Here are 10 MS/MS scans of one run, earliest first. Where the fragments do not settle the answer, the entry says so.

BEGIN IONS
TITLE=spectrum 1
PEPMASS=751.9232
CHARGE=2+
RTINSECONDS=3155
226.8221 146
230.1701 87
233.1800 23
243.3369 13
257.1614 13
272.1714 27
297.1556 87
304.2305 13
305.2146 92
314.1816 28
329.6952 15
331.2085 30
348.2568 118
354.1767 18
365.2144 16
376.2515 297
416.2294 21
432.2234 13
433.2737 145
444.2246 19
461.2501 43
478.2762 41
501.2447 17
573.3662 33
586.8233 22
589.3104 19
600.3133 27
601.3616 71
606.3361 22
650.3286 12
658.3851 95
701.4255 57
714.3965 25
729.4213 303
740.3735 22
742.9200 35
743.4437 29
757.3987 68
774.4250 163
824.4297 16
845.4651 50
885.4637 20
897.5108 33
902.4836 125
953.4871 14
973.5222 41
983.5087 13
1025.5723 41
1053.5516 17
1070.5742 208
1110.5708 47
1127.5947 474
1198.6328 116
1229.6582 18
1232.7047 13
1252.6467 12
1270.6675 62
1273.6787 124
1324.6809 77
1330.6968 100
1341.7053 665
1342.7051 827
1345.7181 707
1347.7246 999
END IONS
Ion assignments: y2-NH3 = 257.16 | internal-PAQ = 297.16 | intact tag = 305.21 | y3-NH3 = 314.18 | y3 = 331.21 | a1 = 348.26 | b1 = 376.25 | internal-QFGV = 432.22 | b2 = 433.27 | internal-PAQF = 444.22 | y4-NH3 = 461.25 | y4 = 478.28 | internal-PAQFG = 501.24 | a4 = 573.37 | y5-NH3 = 589.31 | internal-PAQFGV = 600.31 | b4 = 601.36 | y5 = 606.34 | b5 = 658.39 | a6 = 701.43 | b6 = 729.42 | precursor-H2O++ = 742.92 | y7-NH3 = 757.40 | y7 = 774.43 | y8 = 845.47 | y9-NH3 = 885.46 | b8 = 897.51 | y9 = 902.48 | y10 = 973.52 | b9 = 1025.57 | y11-NH3 = 1053.55 | y11 = 1070.57 | y12-NH3 = 1110.57 | y12 = 1127.59 | b11 = 1229.66
First choice: (tmtpro)-AGPAGAPAQFGVR
Confidence in the match: near certain
Runners-up: nothing close
Modified residues: a TMTpro tag on the N-terminus | Theoretical neutral mass: 1501.8326 Da | Share of listed intensity explained: 41% | Bond coverage: 10 of 12 | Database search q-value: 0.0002 | Protein: Phospholipase D family protein (Bd1516, Q6MMV7)

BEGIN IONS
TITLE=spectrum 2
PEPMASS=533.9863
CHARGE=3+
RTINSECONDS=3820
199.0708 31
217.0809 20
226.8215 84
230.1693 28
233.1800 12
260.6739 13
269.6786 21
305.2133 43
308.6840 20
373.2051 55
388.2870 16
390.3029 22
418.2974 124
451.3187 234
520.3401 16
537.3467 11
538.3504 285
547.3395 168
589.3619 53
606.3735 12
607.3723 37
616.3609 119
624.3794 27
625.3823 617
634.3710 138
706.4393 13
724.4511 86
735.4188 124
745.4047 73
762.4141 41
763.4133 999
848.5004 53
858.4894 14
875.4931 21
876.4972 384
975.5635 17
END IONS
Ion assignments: internal-ES-H2O = 199.07 | internal-ES = 217.08 | y2-H2O++ = 260.67 | y2++ = 269.68 | intact tag = 305.21 | a1 = 390.30 | b1 = 418.30 | y1 = 451.32 | y2-H2O = 520.34 | y2 = 538.35 | b2 = 547.34 | a3 = 606.37 | y3-H2O = 607.37 | b3-H2O = 616.36 | y3 = 625.38 | b3 = 634.37 | y4-H2O = 706.44 | y4 = 724.45 | a4 = 735.42 | b4-H2O = 745.40 | b4 = 763.41 | a5 = 848.50 | b5-H2O = 858.49 | b5 = 876.50 | b6 = 975.56
First choice: (tmtpro)-IESELVSSK(tmtpro)
Confidence in the match: near certain
Runners-up: nothing close
Modified residues: a TMTpro tag on the N-terminus and a TMTpro tag on K9 | Theoretical neutral mass: 1598.9376 Da | Share of listed intensity explained: 91% | Bond coverage: 8 of 8 | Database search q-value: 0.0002 | Protein: Large ribosomal subunit protein bL19 (rplS, Q6ML99)

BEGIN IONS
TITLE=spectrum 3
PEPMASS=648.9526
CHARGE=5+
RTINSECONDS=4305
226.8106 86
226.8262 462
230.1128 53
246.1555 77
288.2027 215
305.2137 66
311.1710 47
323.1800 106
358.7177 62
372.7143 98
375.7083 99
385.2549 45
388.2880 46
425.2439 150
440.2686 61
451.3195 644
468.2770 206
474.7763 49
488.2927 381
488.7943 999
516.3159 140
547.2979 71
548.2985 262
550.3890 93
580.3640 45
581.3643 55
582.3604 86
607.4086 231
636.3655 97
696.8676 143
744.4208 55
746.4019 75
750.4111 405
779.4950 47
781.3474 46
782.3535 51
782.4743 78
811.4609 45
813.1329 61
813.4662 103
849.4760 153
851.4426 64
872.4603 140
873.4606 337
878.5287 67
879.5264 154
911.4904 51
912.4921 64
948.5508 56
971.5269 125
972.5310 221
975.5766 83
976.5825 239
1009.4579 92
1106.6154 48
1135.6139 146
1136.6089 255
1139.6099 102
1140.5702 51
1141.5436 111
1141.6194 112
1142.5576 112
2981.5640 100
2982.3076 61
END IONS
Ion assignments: internal-TQ = 230.11 | intact tag = 305.21 | y1 = 451.32 | b1 = 468.28 | y7-H2O++ = 488.29 | y2 = 550.39 | y3 = 607.41 | b3 = 636.37 | b4 = 750.41 | y5 = 779.50 | b5 = 849.48 | y15++ = 911.49 | b6 = 948.55 | y7-H2O = 975.58
First choice: (tmtpro)-YPANVVTQAGNDAQVTQVSDVTAGVK(tmtpro)
Confidence in the match: very likely
Runners-up: nothing close
Modified residues: a TMTpro tag on the N-terminus and a TMTpro tag on K26 | Theoretical neutral mass: 3239.7283 Da | Share of listed intensity explained: 28% | Bond coverage: 10 of 25 | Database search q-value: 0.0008 | Protein: EF-hand domain-containing protein (Bd2723, Q6MJP7)

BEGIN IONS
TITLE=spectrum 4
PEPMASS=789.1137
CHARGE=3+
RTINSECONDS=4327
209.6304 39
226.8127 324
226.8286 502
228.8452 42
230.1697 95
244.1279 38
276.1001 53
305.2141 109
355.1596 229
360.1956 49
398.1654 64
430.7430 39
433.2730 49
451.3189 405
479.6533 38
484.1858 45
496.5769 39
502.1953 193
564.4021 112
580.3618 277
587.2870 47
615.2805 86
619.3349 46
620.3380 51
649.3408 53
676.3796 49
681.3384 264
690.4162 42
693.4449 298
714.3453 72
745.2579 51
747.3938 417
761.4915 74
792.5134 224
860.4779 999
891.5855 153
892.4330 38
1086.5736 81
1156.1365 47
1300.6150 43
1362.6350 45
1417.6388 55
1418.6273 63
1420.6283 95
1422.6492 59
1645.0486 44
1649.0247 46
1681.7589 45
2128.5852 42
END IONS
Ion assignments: internal-QM(ox) = 276.10 | intact tag = 305.21 | internal-PEQ = 355.16 | internal-M(ox)IV = 360.20 | b1 = 433.27 | y1 = 451.32 | internal-PEQM(ox) = 502.20 | y2 = 580.36 | internal-PEQM(ox)I = 615.28 | b3 = 619.33 | y3 = 693.44 | internal-PEQM(ox)IV = 714.35 | b4 = 747.39 | y4 = 792.51 | b5 = 860.48 | y5 = 891.59 | b7 = 1086.57
First choice: (tmtpro)-QGEQIPEQM(ox)IVVLEK(tmtpro)
Confidence in the match: near certain
Runners-up: nothing close
Modified residues: a TMTpro tag on the N-terminus, oxidation on M9 and a TMTpro tag on K15 | Theoretical neutral mass: 2364.3220 Da | Share of listed intensity explained: 59% | Bond coverage: 10 of 14 | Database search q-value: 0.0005 | Protein: Electron transfer flavoprotein-ubiquinone oxidoreductase (etf-QO, Q6MPB3)

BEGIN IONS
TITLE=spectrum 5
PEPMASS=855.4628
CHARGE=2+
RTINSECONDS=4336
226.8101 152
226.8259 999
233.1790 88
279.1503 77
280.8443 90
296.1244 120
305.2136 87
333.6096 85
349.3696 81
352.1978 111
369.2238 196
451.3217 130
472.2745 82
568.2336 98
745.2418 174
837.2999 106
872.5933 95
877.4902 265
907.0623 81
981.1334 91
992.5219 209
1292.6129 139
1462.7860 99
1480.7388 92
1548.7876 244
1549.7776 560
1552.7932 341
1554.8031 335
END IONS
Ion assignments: none
First choice: not identified

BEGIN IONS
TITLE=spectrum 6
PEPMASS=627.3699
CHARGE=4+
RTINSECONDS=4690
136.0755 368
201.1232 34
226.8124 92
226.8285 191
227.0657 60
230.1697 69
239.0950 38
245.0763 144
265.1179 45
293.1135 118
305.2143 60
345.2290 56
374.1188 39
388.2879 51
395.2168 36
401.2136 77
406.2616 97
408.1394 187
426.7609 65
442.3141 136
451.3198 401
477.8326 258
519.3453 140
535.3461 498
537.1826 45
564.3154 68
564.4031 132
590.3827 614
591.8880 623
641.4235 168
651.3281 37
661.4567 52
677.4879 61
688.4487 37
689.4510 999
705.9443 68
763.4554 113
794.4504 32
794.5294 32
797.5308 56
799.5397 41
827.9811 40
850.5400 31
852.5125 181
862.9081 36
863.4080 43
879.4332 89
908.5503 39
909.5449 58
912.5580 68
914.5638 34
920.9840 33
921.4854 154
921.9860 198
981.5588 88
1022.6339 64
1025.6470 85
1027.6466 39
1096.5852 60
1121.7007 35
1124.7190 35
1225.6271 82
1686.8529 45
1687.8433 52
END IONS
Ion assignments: Y immonium = 136.08 | internal-ED-H2O = 227.07 | internal-ED = 245.08 | internal-YE-CO = 265.12 | internal-YE = 293.11 | intact tag = 305.21 | internal-EDE = 374.12 | b1 = 406.26 | internal-YED = 408.14 | y2++ = 442.31 | y1 = 451.32 | y3++ = 477.83 | b2 = 519.35 | y4++ = 535.35 | internal-YEDE = 537.18 | b3 = 590.38 | y5++ = 591.89 | y6++ = 641.42 | a4 = 661.46 | b4 = 689.45 | y7++ = 705.94 | y8++ = 763.46 | y9++ = 827.98 | b5 = 852.51 | b6 = 981.56 | b7 = 1096.59 | b8 = 1225.63
First choice: (tmtpro)-TLAVYEDEVLDAK(tmtpro)K(tmtpro)
Confidence in the match: near certain
Runners-up: nothing close
Modified residues: a TMTpro tag on the N-terminus, a TMTpro tag on K13 and a TMTpro tag on K14 | Theoretical neutral mass: 2505.4512 Da | Share of listed intensity explained: 71% | Bond coverage: 13 of 13 | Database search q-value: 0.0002 | Protein: (DCTP deaminase), deoxycytidine triphosphate deaminase (dcd, Q6MKH9)

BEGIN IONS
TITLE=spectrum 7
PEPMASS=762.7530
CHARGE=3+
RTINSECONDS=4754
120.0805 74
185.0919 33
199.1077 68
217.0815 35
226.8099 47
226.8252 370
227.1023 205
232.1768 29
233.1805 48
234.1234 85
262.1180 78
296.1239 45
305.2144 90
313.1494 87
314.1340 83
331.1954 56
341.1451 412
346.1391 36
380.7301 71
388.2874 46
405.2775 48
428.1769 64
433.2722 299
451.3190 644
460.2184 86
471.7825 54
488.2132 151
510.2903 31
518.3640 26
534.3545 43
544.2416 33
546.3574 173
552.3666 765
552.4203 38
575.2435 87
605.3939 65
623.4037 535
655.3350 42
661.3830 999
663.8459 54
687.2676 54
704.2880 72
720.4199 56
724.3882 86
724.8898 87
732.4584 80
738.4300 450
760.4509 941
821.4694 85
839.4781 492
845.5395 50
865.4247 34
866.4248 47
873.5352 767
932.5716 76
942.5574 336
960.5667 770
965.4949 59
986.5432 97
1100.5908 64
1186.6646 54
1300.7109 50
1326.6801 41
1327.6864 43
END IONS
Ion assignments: F immonium = 120.08 | internal-SP = 185.09 | internal-PE-CO = 199.11 | internal-TD = 217.08 | internal-PE = 227.10 | internal-NF-CO = 234.12 | internal-NF = 262.12 | internal-SPE-H2O = 296.12 | intact tag = 305.21 | internal-SPE = 314.13 | internal-PEN = 341.15 | a1 = 405.28 | internal-SPEN = 428.18 | b1 = 433.27 | y1 = 451.32 | internal-PENF = 488.21 | a2 = 518.36 | y2-H2O = 534.35 | b2 = 546.36 | y2 = 552.37 | y3-H2O = 605.39 | y3 = 623.40 | y9-NH3++ = 655.34 | b3 = 661.38 | y9++ = 663.85 | internal-PENFTD = 704.29 | y4-H2O = 720.42 | a4 = 732.46 | y4 = 738.43 | b4 = 760.45 | y5-H2O = 821.47 | y5 = 839.48 | a5 = 845.54 | b5 = 873.54 | a6 = 932.57 | b6-H2O = 942.56 | b6 = 960.57 | y6 = 986.54 | y7 = 1100.59 | b8 = 1186.66 | b9 = 1300.71 | y9 = 1326.68 | y9 iso1 = 1327.69
First choice: (tmtpro)-QIDVLSPENFTDATK(tmtpro)
Confidence in the match: near certain
Runners-up: nothing close
Modified residues: a TMTpro tag on the N-terminus and a TMTpro tag on K15 | Theoretical neutral mass: 2285.2400 Da | Share of listed intensity explained: 87% | Bond coverage: 13 of 14 | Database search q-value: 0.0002 | Protein: Probable outer membrane protein (ompA, Q6MK00)

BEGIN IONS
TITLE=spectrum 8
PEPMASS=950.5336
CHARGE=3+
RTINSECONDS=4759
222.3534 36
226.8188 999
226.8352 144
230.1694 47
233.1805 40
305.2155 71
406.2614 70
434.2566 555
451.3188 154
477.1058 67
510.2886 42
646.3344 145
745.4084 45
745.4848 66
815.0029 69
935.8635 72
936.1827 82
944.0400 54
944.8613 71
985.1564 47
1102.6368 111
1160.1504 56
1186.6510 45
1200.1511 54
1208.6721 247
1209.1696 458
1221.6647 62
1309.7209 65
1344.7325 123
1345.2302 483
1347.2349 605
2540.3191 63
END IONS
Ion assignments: intact tag = 305.22 | a1 = 406.26 | b1 = 434.26 | y1 = 451.32 | b3 = 646.33 | y12++ = 815.00 | y14++ = 944.04 | precursor-NH3+++ = 944.86 | y17++ = 1102.64 | y18++ = 1160.15 | b19++ = 1200.15 | y19++ = 1208.67 | y19++ iso1 = 1209.17
First choice: (tmtpro)-EPDFGIEEVVIRPTPVTTNK(tmtpro)
Confidence in the match: very likely
Runners-up: nothing close
Modified residues: a TMTpro tag on the N-terminus and a TMTpro tag on K20 | Theoretical neutral mass: 2848.5832 Da | Share of listed intensity explained: 40% | Bond coverage: 6 of 19 | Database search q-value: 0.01 | Protein: Uncharacterized protein (Bd2490, Q6MKB5)

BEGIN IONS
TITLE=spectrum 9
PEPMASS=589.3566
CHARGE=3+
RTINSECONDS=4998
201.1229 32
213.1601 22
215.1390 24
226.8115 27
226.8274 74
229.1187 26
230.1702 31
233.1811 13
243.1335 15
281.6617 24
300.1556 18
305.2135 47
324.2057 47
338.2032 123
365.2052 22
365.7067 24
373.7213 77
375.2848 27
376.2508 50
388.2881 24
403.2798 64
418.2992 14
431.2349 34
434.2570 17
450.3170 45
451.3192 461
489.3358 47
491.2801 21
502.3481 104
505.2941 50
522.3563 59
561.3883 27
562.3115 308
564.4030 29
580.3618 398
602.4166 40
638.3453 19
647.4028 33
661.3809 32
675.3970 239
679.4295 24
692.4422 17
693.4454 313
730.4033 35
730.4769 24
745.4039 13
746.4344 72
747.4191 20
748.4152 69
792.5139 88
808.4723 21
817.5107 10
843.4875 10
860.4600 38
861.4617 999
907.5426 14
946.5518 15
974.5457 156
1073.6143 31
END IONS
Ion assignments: internal-DI-CO = 201.12 | internal-IV = 213.16 | internal-LE-CO = 215.14 | internal-DI = 229.12 | internal-LE = 243.13 | internal-EGI = 300.16 | intact tag = 305.21 | b1 = 376.25 | y1 = 451.32 | b2 = 505.29 | b3 = 562.31 | y2 = 580.36 | a4 = 647.40 | b4 = 675.40 | y3 = 693.45 | b5 = 746.43 | y4 = 792.51 | b6 = 861.46 | a7 = 946.55 | b7 = 974.55 | b8 = 1073.61
First choice: (tmtpro)-AEGIADIVLEK(tmtpro)
Confidence in the match: near certain
Runners-up: nothing close
Modified residues: a TMTpro tag on the N-terminus and a TMTpro tag on K11 | Theoretical neutral mass: 1765.0482 Da | Share of listed intensity explained: 71% | Bond coverage: 10 of 10 | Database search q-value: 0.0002 | Protein: Putative acetyltransferase (Bd0589, Q6MQ91)
Likely interfering peptide: (tmtpro)-ELNSIVEDLK(tmtpro), 3+, precursor 590.02. Ions: y2 = 564.40 | b3 = 661.38 | y3 = 679.43 | b4 = 748.42 | y4 = 808.47 | y5 = 907.54

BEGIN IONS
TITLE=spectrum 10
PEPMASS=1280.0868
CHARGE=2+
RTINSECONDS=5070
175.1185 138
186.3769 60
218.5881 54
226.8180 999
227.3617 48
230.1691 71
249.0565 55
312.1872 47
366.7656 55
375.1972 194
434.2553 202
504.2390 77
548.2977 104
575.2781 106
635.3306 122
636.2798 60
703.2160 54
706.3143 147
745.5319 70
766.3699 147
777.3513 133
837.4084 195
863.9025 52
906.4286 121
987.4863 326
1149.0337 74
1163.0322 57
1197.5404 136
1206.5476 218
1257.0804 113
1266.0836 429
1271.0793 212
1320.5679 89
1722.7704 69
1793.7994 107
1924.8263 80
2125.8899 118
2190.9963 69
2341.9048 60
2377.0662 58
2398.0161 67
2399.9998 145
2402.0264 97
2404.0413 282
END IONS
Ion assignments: none
First choice: no reliable match

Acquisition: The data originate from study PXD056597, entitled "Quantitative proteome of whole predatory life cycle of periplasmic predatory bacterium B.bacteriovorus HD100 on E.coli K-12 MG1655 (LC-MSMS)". Origin (species): Bdellovibrio bacteriovorus HD100. Conditions of this sample: strain: HD100 and K-12 MG1655; material: cell pellet; genotype: wild type; medium: Ca/HEPES buffer. The enzyme used for digestion was trypsin. The experiment used Orbitrap Fusion Lumos as its mass spectrometer.